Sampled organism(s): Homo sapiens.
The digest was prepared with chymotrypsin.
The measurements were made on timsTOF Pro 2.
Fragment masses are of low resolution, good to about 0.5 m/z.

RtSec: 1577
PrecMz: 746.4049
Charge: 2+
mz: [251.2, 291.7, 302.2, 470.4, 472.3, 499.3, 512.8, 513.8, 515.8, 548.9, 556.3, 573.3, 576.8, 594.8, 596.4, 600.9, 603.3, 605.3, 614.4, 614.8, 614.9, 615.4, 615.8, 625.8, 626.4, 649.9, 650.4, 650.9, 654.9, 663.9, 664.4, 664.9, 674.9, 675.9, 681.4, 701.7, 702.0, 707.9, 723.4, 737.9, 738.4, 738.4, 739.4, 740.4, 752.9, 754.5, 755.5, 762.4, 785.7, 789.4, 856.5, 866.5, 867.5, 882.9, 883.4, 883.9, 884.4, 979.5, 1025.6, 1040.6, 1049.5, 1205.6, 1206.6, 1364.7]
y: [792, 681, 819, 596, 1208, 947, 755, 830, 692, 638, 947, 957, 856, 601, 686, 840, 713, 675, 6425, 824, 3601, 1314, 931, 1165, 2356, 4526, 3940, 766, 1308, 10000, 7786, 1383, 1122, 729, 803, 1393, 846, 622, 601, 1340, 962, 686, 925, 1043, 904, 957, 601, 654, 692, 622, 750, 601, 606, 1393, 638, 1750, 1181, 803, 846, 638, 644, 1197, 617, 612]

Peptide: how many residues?
A total of 14 residues.

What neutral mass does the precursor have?
1490.795 Da; that is (m/z − 1.00728) times 2.

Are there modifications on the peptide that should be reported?
Negative.

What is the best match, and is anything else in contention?
KSAPELKTGISDVF
Certainty: 99%
Also possible: nothing close

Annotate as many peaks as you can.
b(13)++ 663.9; b(12)++ 614.4; b(6) 626.4; y(11) 1205.6; y(7) 738.4; b(7) 754.5; b(10) 1025.6; y(9) 979.5; y(11)++ 603.3; y(11) isotope 1206.6; b(7) isotope 755.5; y(8) 866.5

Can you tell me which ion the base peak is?
Identity of m/z 663.9: b(13)++ - the first 13 residues (KSAPELKTGISDV), charge 2+.

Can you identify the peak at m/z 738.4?
The peak at m/z 738.4 is assigned to y(7), which represents the last 7 residues (TGISDVF), charge 1+.

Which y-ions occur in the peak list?
y7, y8, y9 and y11.